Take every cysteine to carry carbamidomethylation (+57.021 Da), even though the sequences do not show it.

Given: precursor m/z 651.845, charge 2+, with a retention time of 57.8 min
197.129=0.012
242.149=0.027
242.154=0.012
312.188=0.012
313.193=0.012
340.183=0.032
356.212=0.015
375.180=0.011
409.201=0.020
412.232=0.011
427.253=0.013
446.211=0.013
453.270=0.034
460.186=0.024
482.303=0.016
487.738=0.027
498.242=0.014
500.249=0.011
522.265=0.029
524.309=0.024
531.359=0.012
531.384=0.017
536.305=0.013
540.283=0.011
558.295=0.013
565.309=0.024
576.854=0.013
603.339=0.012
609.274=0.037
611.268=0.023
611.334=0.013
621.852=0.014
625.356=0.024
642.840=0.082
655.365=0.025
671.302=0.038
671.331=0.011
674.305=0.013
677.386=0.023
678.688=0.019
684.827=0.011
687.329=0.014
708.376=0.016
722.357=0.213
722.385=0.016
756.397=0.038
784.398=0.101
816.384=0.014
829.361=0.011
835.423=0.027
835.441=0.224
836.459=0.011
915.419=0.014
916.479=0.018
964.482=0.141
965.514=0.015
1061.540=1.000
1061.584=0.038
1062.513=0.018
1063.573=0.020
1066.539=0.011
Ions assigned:
y5	609.274
y6 +L	722.357
y7 +I	835.441
y8 +E	964.482
y9 +P	1061.540
b2 +QI	242.149
y9-H2O++	522.265
b6-NH3	677.386
parent-H2O++	642.840
int. EILA	427.253
int. IPEI	453.270
int. PEILA	524.309
Leading candidate: QIPEILAEMMK
Probability: 0.99
Matched intensity: 67%
Bond coverage: 5 of 10
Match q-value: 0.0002
Residues the ladder does not order: Q1-I2, A7-K11

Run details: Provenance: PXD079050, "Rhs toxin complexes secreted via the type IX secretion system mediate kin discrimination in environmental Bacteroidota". The specimen is from Chryseobacterium nematophagum. Conditions of this sample: material: culture supernatant (secreted proteins); time: overnight culture; extract: TCA precipitation. The peptides come from proteins digested with trypsin. Acquisition was done on timsTOF HT.